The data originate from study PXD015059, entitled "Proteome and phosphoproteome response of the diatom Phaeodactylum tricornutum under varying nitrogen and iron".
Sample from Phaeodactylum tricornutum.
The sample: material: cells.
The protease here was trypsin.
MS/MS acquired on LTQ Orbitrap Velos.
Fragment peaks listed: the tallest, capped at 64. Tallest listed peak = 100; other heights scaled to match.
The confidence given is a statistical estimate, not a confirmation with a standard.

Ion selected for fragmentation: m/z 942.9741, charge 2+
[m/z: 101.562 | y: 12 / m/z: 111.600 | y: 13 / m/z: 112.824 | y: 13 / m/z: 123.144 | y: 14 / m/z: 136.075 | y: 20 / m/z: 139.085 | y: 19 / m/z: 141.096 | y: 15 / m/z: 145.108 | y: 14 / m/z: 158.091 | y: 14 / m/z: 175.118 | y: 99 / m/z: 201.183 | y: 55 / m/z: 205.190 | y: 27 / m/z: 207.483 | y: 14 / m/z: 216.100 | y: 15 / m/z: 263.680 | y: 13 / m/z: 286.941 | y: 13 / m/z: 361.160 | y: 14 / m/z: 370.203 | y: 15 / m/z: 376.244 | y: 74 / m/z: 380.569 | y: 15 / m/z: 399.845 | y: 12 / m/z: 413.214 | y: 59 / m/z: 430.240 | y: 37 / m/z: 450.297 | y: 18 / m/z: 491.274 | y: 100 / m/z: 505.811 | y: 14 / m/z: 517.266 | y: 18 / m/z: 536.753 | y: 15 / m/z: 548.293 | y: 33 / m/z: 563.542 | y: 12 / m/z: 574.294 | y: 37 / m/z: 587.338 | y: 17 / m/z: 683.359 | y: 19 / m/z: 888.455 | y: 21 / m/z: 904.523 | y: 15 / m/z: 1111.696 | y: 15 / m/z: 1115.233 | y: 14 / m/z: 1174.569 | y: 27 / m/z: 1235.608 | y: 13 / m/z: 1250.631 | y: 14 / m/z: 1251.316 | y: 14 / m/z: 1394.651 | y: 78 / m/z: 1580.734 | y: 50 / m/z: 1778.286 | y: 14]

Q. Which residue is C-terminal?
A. Arginine [R].

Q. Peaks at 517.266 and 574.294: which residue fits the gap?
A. Measured gap 57.028 versus residue mass 57.021: a match to glycine (G).

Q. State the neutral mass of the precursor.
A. With 1.00728 as the proton mass, (m/z − 1.00728) × 2 = 1883.934 Da.

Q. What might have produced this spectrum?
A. (itraq8)-ADGYSQASNLGSPSAR
ID confidence: 0.99

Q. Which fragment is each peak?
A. immonium Y 136.08 | y1-NH3+ 158.09 | y1+ 175.12 | b1+ 376.24 | y4-NH3+ 413.21 | y4+ 430.24 | b2+ 491.27 | y5+ 517.27 | b3+ 548.29 | y6+ 574.29 | y9+ 888.46 | y12+ 1174.57 | y14+ 1394.65

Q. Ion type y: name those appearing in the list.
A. y1, y4, y5, y6, y9, y12 and y14.